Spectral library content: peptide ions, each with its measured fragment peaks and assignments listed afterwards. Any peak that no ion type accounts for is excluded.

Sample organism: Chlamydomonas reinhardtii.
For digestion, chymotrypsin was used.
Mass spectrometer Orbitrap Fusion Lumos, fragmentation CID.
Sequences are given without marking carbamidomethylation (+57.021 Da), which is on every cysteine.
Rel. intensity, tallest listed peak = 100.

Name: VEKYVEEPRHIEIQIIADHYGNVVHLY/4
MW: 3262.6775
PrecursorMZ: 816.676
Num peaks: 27
432.223 14 y3+
520.275 20 b4+
551.276 19 y9++
748.386 20 b6+
755.385 13 b12++
755.890 18 b12++ iso1
759.648 59 y25++++
759.898 61 y25++++ iso1
767.405 24 b19+++
791.909 17 y26++++
792.159 9 y26++++ iso1
796.424 100 y20+++
801.423 18 y7+
839.437 29 y21+++
875.954 10 b14++
877.430 43 b7+
878.782 11 b22+++
882.454 18 y22+++
911.803 38 b23+++
915.476 59 y23+++
942.488 10 y16++
944.826 50 b24+++
964.488 21 y8+
969.830 87 y24+++
990.512 24 b25+++
1012.528 43 y25+++
1082.074 28 b18++
P(correct): 99%